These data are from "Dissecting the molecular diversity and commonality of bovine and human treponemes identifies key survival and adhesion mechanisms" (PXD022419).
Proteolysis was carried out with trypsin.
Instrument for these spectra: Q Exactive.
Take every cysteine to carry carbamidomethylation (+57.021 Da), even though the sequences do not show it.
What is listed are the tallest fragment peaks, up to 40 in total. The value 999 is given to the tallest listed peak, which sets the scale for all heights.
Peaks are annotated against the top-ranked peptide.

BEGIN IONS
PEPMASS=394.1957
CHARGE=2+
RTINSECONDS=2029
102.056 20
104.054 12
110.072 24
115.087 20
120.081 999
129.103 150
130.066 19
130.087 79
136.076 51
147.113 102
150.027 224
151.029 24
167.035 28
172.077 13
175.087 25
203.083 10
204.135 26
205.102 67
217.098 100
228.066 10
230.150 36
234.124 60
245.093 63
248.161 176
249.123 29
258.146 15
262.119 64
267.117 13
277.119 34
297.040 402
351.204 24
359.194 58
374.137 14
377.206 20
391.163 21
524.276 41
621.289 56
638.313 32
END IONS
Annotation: y_1 147.113, y_2 204.135, y_3 351.204, y_1-H2O 129.103, y_1-NH3 130.087, y_4-NH3++ 249.123, a_2 115.087, int AM 203.083, immonium M 104.054, immonium F 120.081, immonium Y 136.076
Leading candidate: AAMYFGK
Posterior probability: 90%
Molecular formula: C37H54N8O9S | Theoretical neutral mass: 786.3734 Da | Mass error: +4.3 ppm | Intensity explained: 48% | Bond coverage: 3 of 6 | Protein match: ABC transporter, solute-binding protein (FUT82_12855, A0A0B7H1U7) | Neutral mass: 786.377 Da